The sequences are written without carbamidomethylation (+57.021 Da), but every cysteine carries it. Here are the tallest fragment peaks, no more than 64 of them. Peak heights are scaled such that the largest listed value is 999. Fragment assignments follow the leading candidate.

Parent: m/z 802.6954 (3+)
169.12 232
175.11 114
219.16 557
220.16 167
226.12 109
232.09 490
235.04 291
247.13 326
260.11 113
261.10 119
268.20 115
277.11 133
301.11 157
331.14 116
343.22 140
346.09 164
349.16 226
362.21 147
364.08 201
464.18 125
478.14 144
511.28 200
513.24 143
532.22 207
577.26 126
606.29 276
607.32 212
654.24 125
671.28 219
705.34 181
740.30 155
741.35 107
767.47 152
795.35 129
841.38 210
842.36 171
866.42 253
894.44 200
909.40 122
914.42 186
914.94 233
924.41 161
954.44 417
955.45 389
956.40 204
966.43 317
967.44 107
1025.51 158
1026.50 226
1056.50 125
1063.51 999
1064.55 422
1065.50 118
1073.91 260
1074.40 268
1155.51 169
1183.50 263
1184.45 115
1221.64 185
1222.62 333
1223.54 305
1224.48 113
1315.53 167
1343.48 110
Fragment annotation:
- 175.11: y1
- 349.16: y3
- 464.18: y4
- 577.26: y5
- 705.34: y6
- 909.40: y8
- 966.43: y9
- 1063.51: y10
- 532.22: y10^2+
- 1025.51: y19^2+
- 1073.91: y20^2+
- 260.11: b2
- 513.24: b4
- 795.35: b8
- 894.44: b9
- 1183.50: b11
- 1343.48: b12
- 331.14: y3-18
- 740.30: b14-18^2+
- 232.09: a2
- 866.42: a9
- 1026.50: a10
- 967.44: y9 iso1
- 1064.55: y10 iso1
- 1184.45: b11 iso1
Peptide call: CVPRPGGAVCECPGGFQLDSSR [0.99]
PTMs: only the fixed ones
Formula: C98H156N32O33S3
Monoisotopic mass: 2405.0675 Da
Precursor error: -1.3 ppm
Intensity explained: 41%
Backbone bonds with an ion: 14 of 21
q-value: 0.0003
Precursor neutral mass: 2405.064 Da

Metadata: The proteins had been digested by trypsin. Dissociation method: HCD. Fragments were measured at unit resolution, so match them within 0.5 m/z.